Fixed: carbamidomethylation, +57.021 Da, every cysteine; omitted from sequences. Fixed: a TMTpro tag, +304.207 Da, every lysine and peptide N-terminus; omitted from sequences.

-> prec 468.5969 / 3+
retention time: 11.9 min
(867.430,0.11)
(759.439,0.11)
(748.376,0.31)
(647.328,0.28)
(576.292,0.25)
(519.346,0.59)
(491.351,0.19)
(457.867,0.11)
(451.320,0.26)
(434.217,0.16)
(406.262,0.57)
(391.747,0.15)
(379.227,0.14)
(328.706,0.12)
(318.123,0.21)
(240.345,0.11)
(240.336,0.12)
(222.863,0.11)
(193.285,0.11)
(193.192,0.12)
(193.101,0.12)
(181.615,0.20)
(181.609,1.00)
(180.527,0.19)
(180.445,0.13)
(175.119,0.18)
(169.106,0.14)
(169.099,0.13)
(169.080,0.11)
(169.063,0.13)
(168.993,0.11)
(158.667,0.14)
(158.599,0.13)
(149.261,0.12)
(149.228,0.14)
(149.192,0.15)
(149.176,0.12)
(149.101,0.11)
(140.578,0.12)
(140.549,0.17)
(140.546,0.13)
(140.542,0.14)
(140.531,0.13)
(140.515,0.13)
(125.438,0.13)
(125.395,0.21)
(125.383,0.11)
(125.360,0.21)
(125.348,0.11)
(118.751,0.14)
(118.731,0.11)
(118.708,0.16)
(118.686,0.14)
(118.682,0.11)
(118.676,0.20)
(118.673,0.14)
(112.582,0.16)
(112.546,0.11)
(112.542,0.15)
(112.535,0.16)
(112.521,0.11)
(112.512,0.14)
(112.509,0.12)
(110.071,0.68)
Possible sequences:
- TIHTAGLACR (0.99)
Mods: only the fixed ones; Calculated mass: 1402.7676 Da; Mass error: +0.9 ppm; Matched intensity: 33%; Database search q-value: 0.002; Taxon: Homo sapiens
Peak assignments:
110.07: imm(H)
519.35: b2
406.26: b1
748.38: y7
647.33: y6
576.29: y5
318.12: y2-NH3
491.35: a2
175.12: y1
434.22: y8-H2O++
379.23: b4++
328.71: b3++
867.43: y8-H2O

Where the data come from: The analysed material came from Homo sapiens. Sample details: material: Merkel cell carcinoma cells. The digestion used trypsin. Peptides were fragmented with HCD and the spectra were recorded on Orbitrap Eclipse.